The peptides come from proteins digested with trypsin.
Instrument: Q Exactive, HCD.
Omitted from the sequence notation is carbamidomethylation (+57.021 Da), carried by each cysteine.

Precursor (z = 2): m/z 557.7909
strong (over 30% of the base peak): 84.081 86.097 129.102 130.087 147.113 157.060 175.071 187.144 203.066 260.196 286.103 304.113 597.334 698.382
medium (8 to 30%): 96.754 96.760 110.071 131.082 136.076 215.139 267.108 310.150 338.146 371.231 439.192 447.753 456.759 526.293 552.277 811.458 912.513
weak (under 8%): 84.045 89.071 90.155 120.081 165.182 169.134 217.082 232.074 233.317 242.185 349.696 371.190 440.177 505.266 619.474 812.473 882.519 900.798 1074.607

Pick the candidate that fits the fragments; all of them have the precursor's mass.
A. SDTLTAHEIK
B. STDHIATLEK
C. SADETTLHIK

The answer is A.

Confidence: 99%
Interpreted peaks:
84.045  imm E-H2O
84.081  imm K-NH3
86.097  imm L/I
110.071  imm H
129.102  y1-H2O
130.087  y1-NH3
147.113  y1
175.071  a2
187.144  internal TL-CO
203.066  b2
215.139  internal TL
217.082  internal DT
242.185  y2-H2O
260.196  y2
267.108  internal HE
286.103  b3-H2O
304.113  b3
310.150  internal TAH
338.146  internal AHE
349.696  y6 2+
371.231  y3-H2O
439.192  internal TAHE
447.753  y8-H2O 2+
456.759  y8 2+
505.266  y9-H2O 2+
526.293  y4
597.334  y5
698.382  y6
811.458  y7
912.513  y8